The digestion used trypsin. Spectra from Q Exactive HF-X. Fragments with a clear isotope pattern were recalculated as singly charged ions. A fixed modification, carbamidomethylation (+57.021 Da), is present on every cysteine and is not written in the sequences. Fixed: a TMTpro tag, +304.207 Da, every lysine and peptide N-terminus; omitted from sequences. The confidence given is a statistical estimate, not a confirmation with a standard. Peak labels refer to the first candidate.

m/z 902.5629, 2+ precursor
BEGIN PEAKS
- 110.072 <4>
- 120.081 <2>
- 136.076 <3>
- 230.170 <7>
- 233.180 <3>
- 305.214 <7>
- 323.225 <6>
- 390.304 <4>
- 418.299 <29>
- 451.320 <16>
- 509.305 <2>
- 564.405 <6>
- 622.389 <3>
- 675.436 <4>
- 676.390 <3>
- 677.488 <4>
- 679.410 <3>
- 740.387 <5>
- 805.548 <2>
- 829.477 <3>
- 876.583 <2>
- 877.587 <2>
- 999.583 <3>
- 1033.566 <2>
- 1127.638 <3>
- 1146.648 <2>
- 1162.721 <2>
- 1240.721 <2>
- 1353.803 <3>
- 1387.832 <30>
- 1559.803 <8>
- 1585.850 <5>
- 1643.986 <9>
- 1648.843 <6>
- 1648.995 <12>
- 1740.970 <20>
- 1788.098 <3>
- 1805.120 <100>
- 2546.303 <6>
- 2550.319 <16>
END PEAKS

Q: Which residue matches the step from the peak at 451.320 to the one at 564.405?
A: The gap amounts to 113.085; the matching residue is leucine or isoleucine (L/I) at residue mass 113.084.

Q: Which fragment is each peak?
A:
451.320  y1 +K
564.405  y2 +I
677.488  y3 +L
805.548  y4 +Q
876.583  y5 +A
418.299  b1 +L
829.477  b5
999.583  b7 +VA
1127.638  b8 +Q
1240.721  b9 +L
1353.803  b10 +I
390.304  a1
305.214  whole tag

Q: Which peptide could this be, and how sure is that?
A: LPQGEVAQLIK (confident, 99%)

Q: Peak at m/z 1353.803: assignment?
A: The annotation at m/z 1353.803 is b10, which stands for the first 10 residues (LPQGEVAQLI), charge 1+.

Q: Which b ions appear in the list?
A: b1, b5, b7, b8, b9 and b10.

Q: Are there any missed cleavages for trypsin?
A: None.

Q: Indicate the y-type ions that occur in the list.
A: y1, y2, y3, y4 and y5.